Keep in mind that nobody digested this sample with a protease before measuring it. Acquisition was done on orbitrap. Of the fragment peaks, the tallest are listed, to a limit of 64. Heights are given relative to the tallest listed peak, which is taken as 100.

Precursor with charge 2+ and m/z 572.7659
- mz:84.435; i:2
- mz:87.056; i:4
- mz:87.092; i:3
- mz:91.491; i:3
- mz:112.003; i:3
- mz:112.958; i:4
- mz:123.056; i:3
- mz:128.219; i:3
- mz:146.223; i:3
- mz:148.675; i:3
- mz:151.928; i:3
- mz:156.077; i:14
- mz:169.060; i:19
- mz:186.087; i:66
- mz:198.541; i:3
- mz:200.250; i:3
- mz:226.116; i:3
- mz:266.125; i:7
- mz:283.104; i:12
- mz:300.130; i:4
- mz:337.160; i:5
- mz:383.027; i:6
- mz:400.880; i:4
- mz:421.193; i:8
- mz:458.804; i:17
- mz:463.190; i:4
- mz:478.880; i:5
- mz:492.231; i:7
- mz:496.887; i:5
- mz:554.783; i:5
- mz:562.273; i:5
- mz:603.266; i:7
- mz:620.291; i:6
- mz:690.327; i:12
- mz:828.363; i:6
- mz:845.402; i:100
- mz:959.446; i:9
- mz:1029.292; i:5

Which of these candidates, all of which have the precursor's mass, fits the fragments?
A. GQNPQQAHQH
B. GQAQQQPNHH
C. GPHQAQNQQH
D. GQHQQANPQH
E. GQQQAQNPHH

Option A: GQNPQQAHQH.

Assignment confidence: 99%
Assignments:
m/z 87.056: immonium N
m/z 156.077: y1
m/z 169.060: b2-NH3
m/z 186.087: b2
m/z 266.125: y2-H2O
m/z 283.104: b3-NH3
m/z 300.130: b3
m/z 337.160: QAH internal
m/z 421.193: y3
m/z 492.231: y4
m/z 562.273: PQQAH internal
m/z 603.266: y5-NH3
m/z 620.291: y5
m/z 690.327: PQQAHQ internal
m/z 845.402: y7
m/z 959.446: y8